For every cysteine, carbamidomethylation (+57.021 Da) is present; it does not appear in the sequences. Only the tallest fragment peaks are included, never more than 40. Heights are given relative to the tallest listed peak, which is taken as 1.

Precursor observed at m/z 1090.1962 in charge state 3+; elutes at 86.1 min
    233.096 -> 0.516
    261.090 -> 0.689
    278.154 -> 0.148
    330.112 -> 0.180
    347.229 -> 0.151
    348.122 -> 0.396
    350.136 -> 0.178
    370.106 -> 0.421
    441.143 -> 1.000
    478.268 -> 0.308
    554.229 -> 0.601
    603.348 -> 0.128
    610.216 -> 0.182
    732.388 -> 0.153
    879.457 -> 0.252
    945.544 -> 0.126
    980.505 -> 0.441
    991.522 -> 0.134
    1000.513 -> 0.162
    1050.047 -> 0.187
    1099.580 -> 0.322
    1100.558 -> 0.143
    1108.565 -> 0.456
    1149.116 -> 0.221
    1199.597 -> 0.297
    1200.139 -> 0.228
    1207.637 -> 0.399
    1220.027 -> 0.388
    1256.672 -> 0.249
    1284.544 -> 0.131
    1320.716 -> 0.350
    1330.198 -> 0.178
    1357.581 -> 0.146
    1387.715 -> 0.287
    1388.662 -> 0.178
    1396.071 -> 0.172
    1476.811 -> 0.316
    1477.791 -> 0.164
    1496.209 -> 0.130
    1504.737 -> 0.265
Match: MESFDFNTVVVDGHDVGVLVQTFENAATVK - very strong
Formula: C145H222N36O48S
Theoretical neutral mass: 3267.5758 Da
Bond coverage: 18 of 29
Protein's organism: Psylliodes chrysocephalus
Precursor neutral mass: 3267.567 Da
Residues whose order the peaks leave open: M1-E2, N7-T8, D12-V16, G17-V18, N25-A27, T28-K30
Peak assignments: 347.23 (y3) | 603.35 (y6) | 732.39 (y7) | 879.46 (y8) | 980.51 (y9) | 1108.57 (y10) | 1207.64 (y11) | 1320.72 (y12) | 1476.81 (y14) | 1000.51 (y19^2+) | 1050.05 (y20^2+) | 1099.58 (y21^2+) | 1149.12 (y22^2+) | 1256.67 (y24^2+) | 1330.20 (y25^2+) | 1387.72 (y26^2+) | 1504.74 (y28^2+) | 261.09 (b2) | 348.12 (b3) | 610.22 (b5) | 330.11 (b3-18) | 233.10 (a2) | 350.14 (internal-SFD)

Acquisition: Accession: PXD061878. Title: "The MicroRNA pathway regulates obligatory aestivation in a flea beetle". Organism: Psylliodes chrysocephalus. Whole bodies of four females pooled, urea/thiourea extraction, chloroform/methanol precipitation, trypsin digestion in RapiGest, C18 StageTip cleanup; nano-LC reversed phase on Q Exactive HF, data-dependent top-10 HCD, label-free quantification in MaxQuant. Sample details: material: whole body, adult females (pool of 4). Peptides were produced with trypsin as the protease. Fragmentation by HCD.